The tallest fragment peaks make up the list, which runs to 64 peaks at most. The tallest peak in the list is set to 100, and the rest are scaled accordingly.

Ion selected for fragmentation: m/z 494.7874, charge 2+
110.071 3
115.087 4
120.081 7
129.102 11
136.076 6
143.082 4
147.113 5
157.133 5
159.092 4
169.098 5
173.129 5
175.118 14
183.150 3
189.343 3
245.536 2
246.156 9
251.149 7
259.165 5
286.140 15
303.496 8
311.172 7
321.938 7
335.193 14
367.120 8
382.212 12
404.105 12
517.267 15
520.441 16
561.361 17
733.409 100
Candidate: AALGDLLTSK (secure)
Modifications: none; Formula: C43H77N11O15; Error: +0.2 ppm; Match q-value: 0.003; Protein match: Uncharacterized protein (CHLRE_01g012350v5, A0A2K3E5I9); Location: 1154-1163; Species: Chlamydomonas reinhardtii; Observed mass: 987.560 Da
Fragment matches:
147.113,y(1) +K
335.193,y(3) +TS
561.361,y(5) +LL
733.409,y(7) +GD
143.082,b(2) +AA
129.102,y(1)-H2O
115.087,a(2)
286.140,int. LGD

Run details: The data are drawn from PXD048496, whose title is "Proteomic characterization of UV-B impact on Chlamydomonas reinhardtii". Sample: Chlamydomonas reinhardtii. Conditions of this sample: material: cells, membrane-enriched pellet; treatment: control (UV-B blocked); time: 16 h; medium: High Salt Medium. Peptides were produced with trypsin as the protease. Instrument | Q Exactive HF.